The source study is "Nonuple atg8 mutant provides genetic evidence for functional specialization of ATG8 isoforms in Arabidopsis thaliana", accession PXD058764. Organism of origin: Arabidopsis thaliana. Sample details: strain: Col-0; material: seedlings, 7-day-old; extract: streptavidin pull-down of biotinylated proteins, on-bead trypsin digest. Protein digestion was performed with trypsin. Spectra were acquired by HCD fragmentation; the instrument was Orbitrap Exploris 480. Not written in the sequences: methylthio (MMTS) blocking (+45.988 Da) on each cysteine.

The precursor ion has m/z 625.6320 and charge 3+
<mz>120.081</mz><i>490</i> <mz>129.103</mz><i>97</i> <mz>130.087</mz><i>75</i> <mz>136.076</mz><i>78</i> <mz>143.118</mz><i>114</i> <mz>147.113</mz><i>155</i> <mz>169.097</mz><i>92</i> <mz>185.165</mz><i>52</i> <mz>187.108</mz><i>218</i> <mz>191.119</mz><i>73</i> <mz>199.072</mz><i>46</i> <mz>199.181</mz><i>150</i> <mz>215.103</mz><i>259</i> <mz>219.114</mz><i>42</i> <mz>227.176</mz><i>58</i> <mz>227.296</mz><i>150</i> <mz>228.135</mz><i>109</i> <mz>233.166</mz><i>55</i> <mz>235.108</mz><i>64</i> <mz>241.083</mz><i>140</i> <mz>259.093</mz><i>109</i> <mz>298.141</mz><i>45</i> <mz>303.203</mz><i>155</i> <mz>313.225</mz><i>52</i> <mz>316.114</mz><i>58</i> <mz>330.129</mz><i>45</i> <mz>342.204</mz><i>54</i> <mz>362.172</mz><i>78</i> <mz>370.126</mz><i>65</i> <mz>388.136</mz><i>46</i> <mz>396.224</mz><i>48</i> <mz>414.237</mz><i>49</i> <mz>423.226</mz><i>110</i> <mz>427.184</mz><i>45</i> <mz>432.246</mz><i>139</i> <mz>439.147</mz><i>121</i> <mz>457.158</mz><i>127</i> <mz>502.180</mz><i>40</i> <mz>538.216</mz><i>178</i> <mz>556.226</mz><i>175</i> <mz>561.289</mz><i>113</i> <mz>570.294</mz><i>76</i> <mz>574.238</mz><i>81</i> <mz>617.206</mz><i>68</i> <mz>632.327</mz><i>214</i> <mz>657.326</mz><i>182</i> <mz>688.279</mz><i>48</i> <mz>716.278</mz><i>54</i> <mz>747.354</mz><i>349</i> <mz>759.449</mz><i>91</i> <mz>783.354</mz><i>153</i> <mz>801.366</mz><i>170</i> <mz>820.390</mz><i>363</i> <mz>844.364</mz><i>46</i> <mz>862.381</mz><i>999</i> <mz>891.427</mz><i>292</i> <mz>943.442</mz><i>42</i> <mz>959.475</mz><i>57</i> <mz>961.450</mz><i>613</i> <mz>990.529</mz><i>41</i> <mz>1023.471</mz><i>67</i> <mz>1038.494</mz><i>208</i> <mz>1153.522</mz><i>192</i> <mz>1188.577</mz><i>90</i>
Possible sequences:
1) EEESVLGGIVDDAEEGVK	high
Modified residues: none; Formula: C78H127N19O34; Calculated mass: 1873.8793 Da; Explained intensity: 56%; Bonds covered: 13 of 17; Residues whose order the peaks leave open: S4-V5, G16-V17
Fragment annotation:
- y(8), 862.381
- y(9), 961.450
- y(7), 747.354
- int VD, 215.103
- int SV, 187.108
- y(6), 632.327
- b(5)-H2O, 556.226
- b(8), 801.366
- y(3), 303.203
- y(1), 147.113
- b(8)-H2O, 783.354
- b(2)-H2O, 241.083
- y(4), 432.246
- b(4)-H2O, 457.158
- y(5), 561.289
- b(2), 259.093
- int LGG, 228.135
- y(1)-H2O, 129.103
- int SV-H2O, 169.097
- y(12), 1188.577
- b(5), 574.238
- y(1)-NH3, 130.087
- b(3)-H2O, 370.126
- int DAE, 316.114
- y(4)-H2O, 414.237
- y(8)-H2O, 844.364
- b(3), 388.136
- int VDD, 330.129
- y(9)-H2O, 943.442